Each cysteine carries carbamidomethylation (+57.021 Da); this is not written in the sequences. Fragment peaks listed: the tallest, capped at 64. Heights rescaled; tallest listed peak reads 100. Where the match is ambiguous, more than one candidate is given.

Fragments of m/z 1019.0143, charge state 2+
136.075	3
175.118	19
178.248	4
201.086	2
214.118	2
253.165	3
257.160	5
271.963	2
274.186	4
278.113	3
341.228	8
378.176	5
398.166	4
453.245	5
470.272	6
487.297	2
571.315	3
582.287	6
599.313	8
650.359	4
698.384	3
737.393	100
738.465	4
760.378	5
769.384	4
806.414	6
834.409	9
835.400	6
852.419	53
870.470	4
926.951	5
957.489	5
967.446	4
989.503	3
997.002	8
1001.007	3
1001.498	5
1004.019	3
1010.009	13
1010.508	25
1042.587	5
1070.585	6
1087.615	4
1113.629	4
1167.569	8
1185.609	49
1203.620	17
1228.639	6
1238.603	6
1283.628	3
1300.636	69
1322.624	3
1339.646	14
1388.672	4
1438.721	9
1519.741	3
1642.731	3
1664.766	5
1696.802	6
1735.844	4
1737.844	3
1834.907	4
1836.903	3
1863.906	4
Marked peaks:
mz,ion
737.39,y6
1300.64,b12
852.42,y7
1185.61,b11
1010.51,parent-NH3^2
175.12,y1
1339.65,y12
1010.01,parent-H2O^2
834.41,y7-H2O
1438.72,y13
599.31,b5
341.23,b3
1167.57,y10
470.27,b4
1238.60,y11
582.29,b5-NH3
835.40,y7-NH3
1070.59,b10
1696.80,y15
257.16,y2-NH3
1042.59,a10
1664.77,b15
926.95,y16^2
957.49,b9
453.25,b4-NH3
1834.91,y16-H2O
967.45,y8
870.47,b8
650.36,y5
274.19,y2
698.38,b6
278.11,int(YN)
1322.62,y12-NH3
136.08,imm(Y)
1283.63,b12-NH3
571.32,a5
487.30,y4
214.12,int(NV)
First choice: ALREEVTASIDN[+0.9840]SYNVVR (prob. 0.99)
Modifications: deamidation on N12
Calculated mass: 2036.0174 Da
Precursor error: -1.7 ppm
Explained intensity: 81%
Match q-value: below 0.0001
Precursor neutral mass: 2036.014 Da
Order taken from the database: A1-L2

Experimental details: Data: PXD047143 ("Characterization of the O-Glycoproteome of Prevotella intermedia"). The sample was prepared from Prevotella intermedia ATCC 25611 = DSM 20706. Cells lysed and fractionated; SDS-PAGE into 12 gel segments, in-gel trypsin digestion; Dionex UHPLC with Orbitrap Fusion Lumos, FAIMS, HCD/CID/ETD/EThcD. Protease for the digest: trypsin. Mass spectrometer used: Orbitrap Fusion Lumos.